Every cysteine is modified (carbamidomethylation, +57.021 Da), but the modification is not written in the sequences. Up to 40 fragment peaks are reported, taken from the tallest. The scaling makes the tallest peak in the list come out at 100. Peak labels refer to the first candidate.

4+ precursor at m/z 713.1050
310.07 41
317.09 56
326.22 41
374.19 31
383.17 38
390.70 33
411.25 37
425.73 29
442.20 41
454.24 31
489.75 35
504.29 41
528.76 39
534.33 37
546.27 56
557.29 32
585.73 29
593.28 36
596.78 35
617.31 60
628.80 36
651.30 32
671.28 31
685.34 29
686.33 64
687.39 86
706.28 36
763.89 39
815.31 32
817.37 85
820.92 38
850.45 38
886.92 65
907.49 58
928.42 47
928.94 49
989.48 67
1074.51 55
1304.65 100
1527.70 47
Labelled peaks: 557.29 = y4, 686.33 = y5, 817.37 = y6, 1074.51 = y9, 617.31 = b10^2, 1304.65 = b11
Proposed peptide: KVEKDENYINAVMQLGSIMEHCIK, fairly confident, 90%
Mods: only the fixed ones | Explained intensity: 22% | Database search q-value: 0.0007 | Protein match: Dynein axonemal intermediate chain 2 (Dnai2, A2AC93) | Position in protein: 99-122 | Observed mass: 2848.391 Da

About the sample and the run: Taxon: Mus musculus. Digestion of the proteins employed trypsin. Mass spectrometer: timsTOF Pro. Charge deconvolution was applied to those fragments whose charge was readable.